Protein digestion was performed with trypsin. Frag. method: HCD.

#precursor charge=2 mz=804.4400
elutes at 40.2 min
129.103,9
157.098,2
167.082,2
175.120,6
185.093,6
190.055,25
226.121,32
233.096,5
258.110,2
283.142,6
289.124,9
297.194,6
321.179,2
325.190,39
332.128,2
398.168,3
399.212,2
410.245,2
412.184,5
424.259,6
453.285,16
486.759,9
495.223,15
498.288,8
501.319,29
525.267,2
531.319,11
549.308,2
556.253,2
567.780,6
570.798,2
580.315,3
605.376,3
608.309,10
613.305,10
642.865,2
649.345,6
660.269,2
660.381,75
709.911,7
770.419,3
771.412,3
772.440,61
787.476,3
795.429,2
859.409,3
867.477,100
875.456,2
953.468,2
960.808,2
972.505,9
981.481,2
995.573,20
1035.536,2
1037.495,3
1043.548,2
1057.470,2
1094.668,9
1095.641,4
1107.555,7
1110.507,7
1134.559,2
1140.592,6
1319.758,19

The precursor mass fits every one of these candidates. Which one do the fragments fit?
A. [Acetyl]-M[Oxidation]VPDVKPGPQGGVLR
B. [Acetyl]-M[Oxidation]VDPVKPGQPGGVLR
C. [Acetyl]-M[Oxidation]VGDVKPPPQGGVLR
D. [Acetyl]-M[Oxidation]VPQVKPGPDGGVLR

[Acetyl]-M[Oxidation]VPQVKPGPDGGVLR, listed as D. In terms of matched b and y ions, the counts are 8 for A, 8 for B, 8 for C and 13 for D.

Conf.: 99%
Matched peaks: y(1) 175.120, y(5) 501.319, y(8) 770.419, y(9) 867.477, y(10) 995.573, y(10)^2 498.288, y(13) 1319.758, y(13)^2 660.381, y(14)^2 709.911, b(1) 190.055, b(2) 289.124, b(5) 613.305, b(10) 1107.555, b(5)-CH4SO 549.308, precursor-CH4SO^2 772.440, precursor-H2O^2 795.429, internal GV-CO 129.103, internal GV 157.098, internal PQ 226.121, internal VPQ 325.190, internal VPQV 424.259, internal PQVK 453.285